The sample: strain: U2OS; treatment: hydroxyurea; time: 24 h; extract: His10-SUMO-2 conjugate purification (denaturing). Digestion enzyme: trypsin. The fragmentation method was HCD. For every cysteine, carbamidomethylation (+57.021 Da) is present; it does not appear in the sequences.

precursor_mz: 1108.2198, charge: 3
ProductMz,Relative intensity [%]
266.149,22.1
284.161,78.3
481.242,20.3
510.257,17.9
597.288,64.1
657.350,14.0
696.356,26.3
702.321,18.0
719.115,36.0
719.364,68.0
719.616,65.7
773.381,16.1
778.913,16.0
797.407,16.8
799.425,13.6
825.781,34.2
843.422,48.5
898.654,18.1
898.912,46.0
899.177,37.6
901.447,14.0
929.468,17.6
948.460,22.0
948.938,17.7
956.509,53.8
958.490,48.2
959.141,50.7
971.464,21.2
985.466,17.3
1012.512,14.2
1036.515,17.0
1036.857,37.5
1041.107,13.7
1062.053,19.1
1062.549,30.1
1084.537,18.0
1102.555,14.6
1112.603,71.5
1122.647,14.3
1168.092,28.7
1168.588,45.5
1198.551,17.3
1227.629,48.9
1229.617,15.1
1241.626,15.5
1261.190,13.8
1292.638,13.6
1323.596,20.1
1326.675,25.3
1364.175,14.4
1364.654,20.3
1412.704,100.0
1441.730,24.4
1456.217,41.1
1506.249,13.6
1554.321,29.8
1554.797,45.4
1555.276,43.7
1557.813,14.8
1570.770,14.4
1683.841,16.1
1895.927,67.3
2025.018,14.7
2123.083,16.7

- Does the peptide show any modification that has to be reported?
  Modifications to report: none.

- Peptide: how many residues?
  It has 31 residues.

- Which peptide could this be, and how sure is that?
  NTPVSPGSTFPDVKPDLEDVDGVLFVSFESK - firm, 99%

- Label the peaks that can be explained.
  y(26)++ = 1412.704, int. PVS = 284.161, y(10) = 1112.603, y(17) = 1895.927, y(5) = 597.288, y(8) = 956.509, y(11) = 1227.629, y(7) = 843.422, y(21)++ isotope = 1168.588, y(27)++ = 1456.217, y(29)+++ isotope = 1036.857, y(19)++ isotope = 1062.549, y(21)++ = 1168.092, y(6) = 696.356, y(12) = 1326.675, y(13) = 1441.730, int. PVS-H2O = 266.149, y(17)++ = 948.460, b(5)-H2O = 481.242, y(19)++ = 1062.053, y(4) = 510.257, y(29)+++ = 1036.515, y(19) = 2123.083, y(15) = 1683.841, y(22)++ = 1241.626, precursor-NH3+++ = 1102.555, y(14) = 1570.770, y(25)++ = 1364.175, y(18)++ = 1012.512